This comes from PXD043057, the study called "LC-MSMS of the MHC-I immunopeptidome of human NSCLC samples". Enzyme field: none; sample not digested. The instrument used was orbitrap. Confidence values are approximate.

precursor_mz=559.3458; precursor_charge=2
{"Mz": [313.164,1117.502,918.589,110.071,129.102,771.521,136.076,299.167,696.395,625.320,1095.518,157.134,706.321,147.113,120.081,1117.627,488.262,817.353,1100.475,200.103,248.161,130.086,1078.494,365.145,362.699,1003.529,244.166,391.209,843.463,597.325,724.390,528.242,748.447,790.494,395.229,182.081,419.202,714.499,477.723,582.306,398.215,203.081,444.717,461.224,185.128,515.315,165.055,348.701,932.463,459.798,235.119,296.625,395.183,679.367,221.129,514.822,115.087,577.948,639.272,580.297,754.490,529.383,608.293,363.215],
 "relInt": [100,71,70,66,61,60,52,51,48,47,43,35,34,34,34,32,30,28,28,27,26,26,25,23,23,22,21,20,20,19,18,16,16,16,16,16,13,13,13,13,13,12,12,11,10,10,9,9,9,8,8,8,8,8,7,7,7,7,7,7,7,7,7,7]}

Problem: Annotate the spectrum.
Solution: 120.08 immonium F, 129.10 y1-18, 130.09 y1-17, 147.11 y1, 200.10 b2, 459.80 y8(2+), 515.32 y9-17(2+), 529.38 y4, 714.50 y6, 754.49 y7-17, 771.52 y7, 918.59 y8

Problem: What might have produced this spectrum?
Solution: AQFGGKILRK
Assignment confidence: 0.99
Alternatives: n/a
Probable co-eluting peptide: RAYPHVFTK/2 at m/z 559.81, with 248.16 y2, 391.21 b3, 395.23 y3, 488.26 b4, 625.32 b5, 724.39 b6